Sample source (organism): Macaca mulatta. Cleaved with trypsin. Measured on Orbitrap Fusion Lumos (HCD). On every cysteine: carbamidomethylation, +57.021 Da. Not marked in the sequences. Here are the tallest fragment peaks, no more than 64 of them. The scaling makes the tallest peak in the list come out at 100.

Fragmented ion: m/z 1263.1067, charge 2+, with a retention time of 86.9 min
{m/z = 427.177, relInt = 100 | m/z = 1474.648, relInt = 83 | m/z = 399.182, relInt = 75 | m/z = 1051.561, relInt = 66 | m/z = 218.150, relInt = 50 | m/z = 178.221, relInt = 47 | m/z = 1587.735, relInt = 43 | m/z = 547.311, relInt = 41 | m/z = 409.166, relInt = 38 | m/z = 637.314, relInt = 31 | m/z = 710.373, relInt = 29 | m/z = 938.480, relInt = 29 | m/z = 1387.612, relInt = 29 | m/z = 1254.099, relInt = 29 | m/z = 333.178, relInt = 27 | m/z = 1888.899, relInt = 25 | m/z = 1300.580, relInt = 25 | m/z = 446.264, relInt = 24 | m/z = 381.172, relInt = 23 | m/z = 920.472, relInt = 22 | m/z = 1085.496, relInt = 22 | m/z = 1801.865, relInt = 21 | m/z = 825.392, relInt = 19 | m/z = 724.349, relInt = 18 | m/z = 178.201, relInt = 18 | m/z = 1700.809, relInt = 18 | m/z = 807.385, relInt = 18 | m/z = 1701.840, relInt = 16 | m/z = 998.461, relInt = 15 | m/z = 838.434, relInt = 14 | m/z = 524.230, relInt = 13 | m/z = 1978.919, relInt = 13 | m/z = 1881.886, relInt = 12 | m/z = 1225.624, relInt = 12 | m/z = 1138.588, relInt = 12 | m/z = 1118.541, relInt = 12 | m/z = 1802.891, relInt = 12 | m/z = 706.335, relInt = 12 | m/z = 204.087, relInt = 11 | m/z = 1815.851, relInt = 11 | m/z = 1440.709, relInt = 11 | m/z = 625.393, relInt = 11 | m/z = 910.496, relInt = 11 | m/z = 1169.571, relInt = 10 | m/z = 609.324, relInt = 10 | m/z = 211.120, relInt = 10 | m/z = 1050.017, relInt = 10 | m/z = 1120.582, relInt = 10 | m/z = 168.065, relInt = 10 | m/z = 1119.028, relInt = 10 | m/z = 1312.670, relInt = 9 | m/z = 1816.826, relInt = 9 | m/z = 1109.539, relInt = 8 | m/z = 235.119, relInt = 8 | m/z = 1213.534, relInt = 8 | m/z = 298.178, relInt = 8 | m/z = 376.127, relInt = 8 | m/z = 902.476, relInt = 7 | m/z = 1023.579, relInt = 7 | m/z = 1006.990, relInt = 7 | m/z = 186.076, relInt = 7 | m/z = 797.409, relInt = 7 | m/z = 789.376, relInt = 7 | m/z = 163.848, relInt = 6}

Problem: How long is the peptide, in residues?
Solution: Length: 23 residues.

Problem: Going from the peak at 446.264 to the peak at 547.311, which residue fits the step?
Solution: With a residue mass of 101.048, threonine (T) matches the gap of 101.047.

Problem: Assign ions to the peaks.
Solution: {"y2 +AK": 218.15, "y3 +D": 333.18, "y4 +L": 446.26, "y5 +T": 547.31, "y6 +Y": 710.37, "y7 +Q": 838.43, "y8 +C": 998.46, "y9 +S": 1085.50, "y11 +SQ": 1300.58, "y12 +S": 1387.61, "y13 +S": 1474.65, "y14 +I": 1587.74, "y15 +L": 1700.81, "y16 +T": 1801.87, "y17 +S": 1888.90, "y19²⁺ +PL": 1050.02, "y20²⁺ +H": 1118.54, "b4": 427.18, "b5 +P": 524.23, "b6 +L": 637.31, "b7 +S": 724.35, "b8 +T": 825.39, "b9 +L": 938.48, "b10 +I": 1051.56, "b11 +S": 1138.59, "b12 +S": 1225.62, "b13 +S": 1312.67, "b14 +Q": 1440.71, "b17 +SCQ": 1815.85, "b18 +Y": 1978.92, "y20-H2O²⁺": 1109.54, "b4-H2O": 409.17, "b7-H2O": 706.34, "b8-H2O": 807.39, "b9-H2O": 920.47, "b11-H2O": 1120.58, "a4": 399.18, "p-H2O²⁺": 1254.10, "int. HP": 235.12, "int. PLS": 298.18, "int. QSC": 376.13, "int. PLSTLI": 625.39}

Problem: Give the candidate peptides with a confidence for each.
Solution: GMTHPLSTLISSSQSCQYTLDAK (prob. 99%)

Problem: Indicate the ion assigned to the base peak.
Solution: The peak at m/z 427.177 is assigned to b4, which represents the first 4 residues (GMTH), charge 1+.

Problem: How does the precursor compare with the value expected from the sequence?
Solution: Theoretical m/z = 1263.1042, thus error = +2.0 ppm.

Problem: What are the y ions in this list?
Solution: y2, y3, y4, y5, y6, y7, y8, y9, y11, y12, y13, y14, y15, y16, y17, y19 and y20.

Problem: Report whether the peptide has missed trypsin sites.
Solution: No missed sites.